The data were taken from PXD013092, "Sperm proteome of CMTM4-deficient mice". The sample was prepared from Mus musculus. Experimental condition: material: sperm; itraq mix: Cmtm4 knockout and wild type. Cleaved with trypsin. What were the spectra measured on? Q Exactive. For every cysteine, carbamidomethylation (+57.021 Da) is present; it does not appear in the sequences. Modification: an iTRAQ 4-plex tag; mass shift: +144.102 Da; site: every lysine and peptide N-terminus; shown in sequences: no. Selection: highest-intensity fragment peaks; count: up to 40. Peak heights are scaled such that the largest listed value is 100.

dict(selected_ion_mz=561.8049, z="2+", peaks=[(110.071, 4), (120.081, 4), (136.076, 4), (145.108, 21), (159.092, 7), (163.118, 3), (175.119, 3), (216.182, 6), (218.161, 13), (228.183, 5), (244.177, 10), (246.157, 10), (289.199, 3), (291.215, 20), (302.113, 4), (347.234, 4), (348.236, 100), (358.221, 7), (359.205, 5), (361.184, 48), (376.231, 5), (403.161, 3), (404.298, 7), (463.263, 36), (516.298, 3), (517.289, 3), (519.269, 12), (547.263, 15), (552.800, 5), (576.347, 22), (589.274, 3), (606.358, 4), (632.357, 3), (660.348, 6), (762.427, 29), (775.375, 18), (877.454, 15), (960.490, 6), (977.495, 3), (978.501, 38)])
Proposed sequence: TDWLDGK
Est. probability: 99%
Close rivals: none
Mods: only the fixed ones
Molecular formula: C45[13C]6H79N11[15N]2O15
Calculated mass: 1121.5961 Da
Intensity explained: 75%
Bonds covered: 6 of 6
Neutral mass: 1121.595 Da
Order not shown by the fragments: none
Interpreted peaks: cleaved tag = 145.108 | imm. W = 159.092 | a1 = 218.161 | b1 = 246.157 | y1 = 291.215 | int(DW) = 302.113 | y2 = 348.236 | b2 = 361.184 | y3 = 463.263 | a3 = 519.269 | b3 = 547.263 | precursor-H2O++ = 552.800 | y4 = 576.347 | a4 = 632.357 | b4 = 660.348 | y5 = 762.427 | b5 = 775.375 | y6 = 877.454